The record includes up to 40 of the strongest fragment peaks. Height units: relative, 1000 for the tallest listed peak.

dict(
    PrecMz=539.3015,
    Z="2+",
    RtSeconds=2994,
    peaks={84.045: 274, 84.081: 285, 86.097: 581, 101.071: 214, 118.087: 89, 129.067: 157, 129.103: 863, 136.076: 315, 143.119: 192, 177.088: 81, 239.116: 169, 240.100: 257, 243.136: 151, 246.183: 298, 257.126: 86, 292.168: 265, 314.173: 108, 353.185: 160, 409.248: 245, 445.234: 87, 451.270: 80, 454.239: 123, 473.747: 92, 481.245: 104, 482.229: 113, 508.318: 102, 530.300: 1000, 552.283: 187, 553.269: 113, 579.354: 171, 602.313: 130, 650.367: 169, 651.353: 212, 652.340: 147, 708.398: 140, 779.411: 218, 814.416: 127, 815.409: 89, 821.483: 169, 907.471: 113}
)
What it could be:
- QQLEAVYKV (confidence 0.99)
Calculated mass: 1076.5866 Da; Error: +1.7 ppm; Intensity explained: 72%; Cleavages seen: 7 of 8; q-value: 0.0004; Protein's organism: Homo sapiens; Neutral mass: 1076.588 Da; Order not fixed by the main ion series: none
What each peak is: 84.05 [immonium E-H2O]; 84.08 [immonium K-NH3]; 86.10 [immonium L/I]; 101.07 [a1]; 118.09 [y1]; 136.08 [immonium Y]; 239.12 [b2-H2O]; 240.10 [b2-NH3]; 243.14 [internal LE]; 246.18 [y2]; 257.13 [b2]; 292.17 [internal YK]; 314.17 [internal LEA]; 353.19 [b3-NH3]; 409.25 [y3]; 481.25 [b4-H2O]; 482.23 [b4-NH3]; 508.32 [y4]; 530.30 [prec-H2O^2]; 552.28 [b5-H2O]; 553.27 [b5-NH3]; 579.35 [y5]; 651.35 [b6-H2O]; 652.34 [b6-NH3]; 708.40 [y6]; 814.42 [b7-H2O]; 821.48 [y7]
Probable second peptide in the scan: GLQEAQYRL/2 at m/z 539.29, with 451.27 [y3]; 650.37 [y5]; 779.41 [y6]; 907.47 [y7]

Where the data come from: The specimen is from Homo sapiens. The sample: run type: fraction series; strain: SK-N-MC expressing HLA-A*02:01; material: cells; health: Ewing sarcoma; treatment: interferon gamma; dose: 100 IU/mL; time: 24 h; extract: HLA class I peptides (bb7.2 immunoprecipitation); fraction: 7. Digestion protocol: none (no protease). Note that the data were acquired on Orbitrap Fusion with HCD fragmentation.